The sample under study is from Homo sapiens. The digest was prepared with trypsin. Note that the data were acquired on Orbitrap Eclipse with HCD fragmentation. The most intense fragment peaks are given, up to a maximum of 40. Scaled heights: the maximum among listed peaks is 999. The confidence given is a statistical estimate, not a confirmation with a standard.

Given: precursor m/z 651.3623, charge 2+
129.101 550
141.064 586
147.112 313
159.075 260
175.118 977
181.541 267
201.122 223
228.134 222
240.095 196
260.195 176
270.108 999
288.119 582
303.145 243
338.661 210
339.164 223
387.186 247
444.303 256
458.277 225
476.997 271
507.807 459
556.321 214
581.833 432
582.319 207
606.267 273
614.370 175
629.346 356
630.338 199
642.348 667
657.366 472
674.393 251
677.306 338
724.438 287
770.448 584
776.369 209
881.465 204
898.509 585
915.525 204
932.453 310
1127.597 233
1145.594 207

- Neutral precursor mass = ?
  Taking the proton mass 1.00728 off the m/z and then multiplying by 2 gives 1300.710 Da.

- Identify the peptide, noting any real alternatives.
  GTEVQLTELRR
Confidence in the match: high

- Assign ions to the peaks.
  y1 at 175.118, y3 at 444.303, y5 at 674.393, y7 at 915.525, y7++ at 458.277, y8++ at 507.807, b2 at 159.075, b3 at 288.119, b4 at 387.186, b10 at 1127.597, y4-NH3 at 556.321, y5-NH3 at 657.366, y6-NH3 at 770.448, y7-NH3 at 898.509, b2-H2O at 141.064, b3-H2O at 270.108, parent-H2O++ at 642.348, internal VQ at 228.134

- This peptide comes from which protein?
  Keratin, type I cytoskeletal 20 (KRT20, P35900), residues 281 to 291.

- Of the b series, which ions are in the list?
  b2, b3, b4 and b10.

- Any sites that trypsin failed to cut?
  Total missed: 1 (after R10).

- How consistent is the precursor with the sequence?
  The mass error is +0.1 ppm, as the calculated m/z is 651.3622.